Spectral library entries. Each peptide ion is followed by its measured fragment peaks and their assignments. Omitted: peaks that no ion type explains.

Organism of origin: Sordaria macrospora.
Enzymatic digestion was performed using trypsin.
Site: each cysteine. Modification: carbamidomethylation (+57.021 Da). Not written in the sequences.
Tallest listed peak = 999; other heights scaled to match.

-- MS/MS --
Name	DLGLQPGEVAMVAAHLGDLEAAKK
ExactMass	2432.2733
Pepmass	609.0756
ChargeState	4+
171.11, 161 [internal LG]; 175.09, 45 [internal AM-CO]; 187.07, 102 [internal GE]; 200.14, 49 [internal AK]; 201.12, 999 [a2]; 203.08, 56 [internal AM]; 229.12, 347 [b2]; 242.15, 56 [internal LQ];
251.15, 29 [internal HL]; 271.18, 14 [internal AAK]; 275.21, 79 [y2]; 280.14, 50 [internal AAH]; 284.12, 245 [internal PGE]; 286.14, 551 [b3]; 299.17, 83 [internal GLQ]; 302.15, 72 [internal VAM];
346.24, 32 [y3]; 371.23, 88 [a4]; 373.19, 20 [internal AMVA]; 379.21, 13 [y7-NH3²⁺]; 383.19, 114 [internal PGEV]; 399.22, 164 [b4]; 417.28, 91 [y4]; 454.23, 76 [internal PGEVA];
509.27, 40 [b5-H2O]; 510.26, 32 [b5-NH3]; 527.28, 120 [b5]; 546.32, 36 [y5]; 585.27, 54 [internal PGEVAM]; 659.41, 117 [y6]; 681.35, 45 [b7]; 736.37, 15 [b15-H2O²⁺];
774.43, 20 [y7]; 792.38, 38 [b8-H2O]; 810.40, 176 [b8]; 831.46, 432 [y8]; 909.46, 50 [b9]; 935.48, 15 [b19-H2O²⁺]; 944.54, 292 [y9]; 963.47, 31 [b10-NH3];
980.50, 50 [b10]; 1081.60, 364 [y10]; 1152.63, 227 [y11]; 1223.67, 348 [y12]; 1322.73, 313 [y13]; 1524.82, 421 [y15]; 1623.88, 175 [y16]; 1752.93, 38 [y17];
1809.94, 155 [y18]; 1907.00, 603 [y19]; 2017.05, 88 [y20-H2O]
ID confidence: high, 99%